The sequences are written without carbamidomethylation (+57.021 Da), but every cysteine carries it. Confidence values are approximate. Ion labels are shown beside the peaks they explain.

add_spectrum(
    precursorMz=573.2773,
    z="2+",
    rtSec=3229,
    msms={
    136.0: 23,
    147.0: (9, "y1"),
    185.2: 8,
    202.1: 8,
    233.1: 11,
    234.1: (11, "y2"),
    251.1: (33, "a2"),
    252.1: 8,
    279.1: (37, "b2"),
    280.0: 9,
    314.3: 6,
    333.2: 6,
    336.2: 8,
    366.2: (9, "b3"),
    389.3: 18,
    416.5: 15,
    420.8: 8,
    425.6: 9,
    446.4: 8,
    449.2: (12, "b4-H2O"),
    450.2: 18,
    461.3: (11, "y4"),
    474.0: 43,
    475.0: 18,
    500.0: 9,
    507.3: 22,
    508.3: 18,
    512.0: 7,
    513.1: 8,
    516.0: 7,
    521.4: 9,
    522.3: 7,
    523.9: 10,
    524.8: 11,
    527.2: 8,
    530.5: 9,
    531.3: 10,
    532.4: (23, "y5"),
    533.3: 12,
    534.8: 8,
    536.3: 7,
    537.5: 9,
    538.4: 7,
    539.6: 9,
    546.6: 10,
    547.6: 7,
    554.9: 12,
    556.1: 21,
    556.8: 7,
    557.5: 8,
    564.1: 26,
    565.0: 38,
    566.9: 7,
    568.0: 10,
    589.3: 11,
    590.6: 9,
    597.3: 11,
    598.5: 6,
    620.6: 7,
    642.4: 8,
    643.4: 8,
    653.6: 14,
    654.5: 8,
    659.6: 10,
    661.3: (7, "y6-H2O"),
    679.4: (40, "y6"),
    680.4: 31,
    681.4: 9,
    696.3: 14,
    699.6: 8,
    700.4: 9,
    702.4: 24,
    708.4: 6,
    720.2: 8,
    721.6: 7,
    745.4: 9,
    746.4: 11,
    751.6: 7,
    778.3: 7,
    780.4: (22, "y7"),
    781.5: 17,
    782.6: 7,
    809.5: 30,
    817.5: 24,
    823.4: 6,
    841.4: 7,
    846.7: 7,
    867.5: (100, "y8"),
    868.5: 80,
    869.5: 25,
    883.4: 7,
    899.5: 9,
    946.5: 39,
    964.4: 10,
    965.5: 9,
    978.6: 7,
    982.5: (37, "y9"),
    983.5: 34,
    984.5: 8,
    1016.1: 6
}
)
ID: YDSTFANISK
Conf.: 99%
Chemical formula: C51H76N12O18
Calculated mass: 1144.5401 Da
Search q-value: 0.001
Protein match: Bromodomain-containing protein 7 (BRD7, Q9NPI1)
Taxon: Homo sapiens
Cleavage: one end was not made by the enzyme
Residues the ladder does not order: N7-I8

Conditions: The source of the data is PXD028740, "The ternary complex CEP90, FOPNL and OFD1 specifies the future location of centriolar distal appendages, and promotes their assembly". Organism: Homo sapiens. The sample: strain: HEK293 Flp-In T-REx; material: centrosome-nucleus complexes; extract: streptavidin pull-down (BioID). Enzyme used for proteolysis: trypsin. The peptide ions were fragmented by CID; the mass spectrometer was Orbitrap Fusion. The fragment scans are low resolution (about ±0.5 m/z).